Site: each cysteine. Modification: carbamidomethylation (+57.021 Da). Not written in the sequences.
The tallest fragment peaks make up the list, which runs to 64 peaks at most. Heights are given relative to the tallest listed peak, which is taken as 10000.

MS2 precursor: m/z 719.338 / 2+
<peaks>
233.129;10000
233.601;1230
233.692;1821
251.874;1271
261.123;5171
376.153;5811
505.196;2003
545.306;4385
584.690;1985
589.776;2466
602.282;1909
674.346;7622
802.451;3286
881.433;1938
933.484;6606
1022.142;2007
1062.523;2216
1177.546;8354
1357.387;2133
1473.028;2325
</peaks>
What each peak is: {"545.306": "y4+", "674.346": "y5+ +E", "802.451": "y6+ +K", "933.484": "y7+ +M", "1062.523": "y8+ +E", "1177.546": "y9+ +D", "261.123": "b2+ +(+26.02)-YA", "376.153": "b3+ +D", "505.196": "b4+ +E", "233.129": "a2+"}
Leading candidate: (+26.02)-YADEMKEIQER
Est. probability: 0.85
Other candidates: anything else (confidence 0.15)
Monoisotopic mass: 1436.6606 Da
Backbone bonds with an ion: 6 of 10
Protein: Transcriptional regulator protein Pur-beta (PURB, Q96QR8)
Protein positions: 275-285
Taxon: Homo sapiens
Order not fixed by the main ion series: Y1-A2, I8-R11

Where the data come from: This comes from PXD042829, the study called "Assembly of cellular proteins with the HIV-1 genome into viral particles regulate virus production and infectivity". Species: Homo sapiens. The sample: strain: Jurkat Flp-In T-REx; material: GFP-trap immunoprecipitate from cell lysate. Proteolytic enzyme: trypsin. Instrument = Q Exactive. Charge deconvolution was applied to those fragments whose charge was readable.